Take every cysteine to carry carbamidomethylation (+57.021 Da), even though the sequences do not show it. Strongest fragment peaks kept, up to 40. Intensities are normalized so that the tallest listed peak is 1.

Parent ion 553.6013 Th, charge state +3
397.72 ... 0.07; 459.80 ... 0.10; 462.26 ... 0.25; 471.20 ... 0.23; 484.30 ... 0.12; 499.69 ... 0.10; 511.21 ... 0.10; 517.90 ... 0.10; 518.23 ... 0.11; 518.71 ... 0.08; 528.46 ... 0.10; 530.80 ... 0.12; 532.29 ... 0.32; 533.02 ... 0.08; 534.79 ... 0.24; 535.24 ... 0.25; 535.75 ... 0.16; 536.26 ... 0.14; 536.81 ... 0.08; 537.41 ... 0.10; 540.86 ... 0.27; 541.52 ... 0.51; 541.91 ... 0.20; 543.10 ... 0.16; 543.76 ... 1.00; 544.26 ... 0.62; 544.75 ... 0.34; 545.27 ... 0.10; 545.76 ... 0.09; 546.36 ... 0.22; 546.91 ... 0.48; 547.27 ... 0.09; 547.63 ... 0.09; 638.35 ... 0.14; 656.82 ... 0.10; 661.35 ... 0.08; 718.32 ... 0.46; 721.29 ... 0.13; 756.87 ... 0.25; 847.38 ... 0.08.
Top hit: KDPPTVSSEGEGQEAK
Match probability: 99%
PTMs: none
Chemical formula: C68H111N19O29
Calculated mass: 1657.7795 Da
Mass error: +1.5 ppm
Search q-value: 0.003
Precursor neutral mass: 1657.782 Da
Order taken from the database: K1-V6, G12-Q13, A15-K16
Interpreted peaks: b8-H2O^2 = 397.72, b9^2 = 471.20, b10^2 = 499.69, y10^2 or a5 = 511.21, y5 = 532.29, b6 = 638.35, b13^2 = 656.82, y6 = 661.35, y7 = 718.32, b14^2 = 721.29, b15^2 or y15-H2O^2 = 756.87, y8 = 847.38

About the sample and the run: Adult wild-type Medaka were either sham-exposed or acutely exposed to 0.5 Gy of caesium-137 gamma radiation, then dissected 24 h later into carcasses, organs and intestines. Tissue proteomes were compared by SDS-PAGE lane fractionation, in-gel tryptic digestion and LC-MS/MS to find radiation-responsive proteins. The enzyme used for digestion was trypsin. Fragment masses are of low resolution, good to about 0.5 m/z.